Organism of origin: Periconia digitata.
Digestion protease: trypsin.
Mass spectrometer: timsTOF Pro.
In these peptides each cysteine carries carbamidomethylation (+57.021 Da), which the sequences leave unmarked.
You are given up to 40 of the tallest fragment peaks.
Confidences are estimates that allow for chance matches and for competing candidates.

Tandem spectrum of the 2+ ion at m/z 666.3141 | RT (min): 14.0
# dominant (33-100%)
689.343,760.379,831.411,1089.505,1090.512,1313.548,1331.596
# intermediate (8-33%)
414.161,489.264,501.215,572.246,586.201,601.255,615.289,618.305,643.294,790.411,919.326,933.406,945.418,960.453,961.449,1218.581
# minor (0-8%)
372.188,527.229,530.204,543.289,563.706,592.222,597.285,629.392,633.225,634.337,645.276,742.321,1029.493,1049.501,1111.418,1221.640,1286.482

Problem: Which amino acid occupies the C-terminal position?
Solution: It is lysine (K).

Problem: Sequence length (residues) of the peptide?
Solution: 13 amino acid residues.

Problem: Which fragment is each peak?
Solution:
y(5): 489.264
y(6): 618.305
y(7): 689.343
y(8): 760.379
y(9): 831.411
y(10): 960.453
y(11): 1089.505
b(4): 501.215
b(5): 572.246
b(6): 643.294
y(12)-NH3 2+: 601.255
y(11) iso1: 1090.512

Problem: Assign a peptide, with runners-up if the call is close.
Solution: IEEEAAAEAAAEK
Probability: 0.99

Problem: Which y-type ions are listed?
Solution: y5, y6, y7, y8, y9, y10 and y11.

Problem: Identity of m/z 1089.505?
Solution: The peak at m/z 1089.505 is the ion y(11), which here means the last 11 residues (EEAAAEAAAEK), charge 1+.